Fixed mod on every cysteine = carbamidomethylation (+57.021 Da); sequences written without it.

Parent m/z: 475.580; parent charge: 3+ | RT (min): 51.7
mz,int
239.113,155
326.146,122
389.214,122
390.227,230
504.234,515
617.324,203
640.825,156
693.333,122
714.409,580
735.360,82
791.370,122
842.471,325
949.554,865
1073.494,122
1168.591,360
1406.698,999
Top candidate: QQYYKPIDVDR
Confidence: near certain
Molecular formula: C64H97N17O20
Calculated mass: 1423.7096 Da
Matched intensity: 38%
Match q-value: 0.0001
Peak annotations: 389.214 -> y3+, 504.234 -> y4+, 617.324 -> y5+, 842.471 -> y7+, 1168.591 -> y9+, 239.113 -> b2-H2O+, 693.333 -> b5-H2O+, 791.370 -> b6-NH3+

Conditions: The sample material stems from Xenopus laevis. Proteins were proteolysed with trypsin. Recorded on TripleTOF 4600.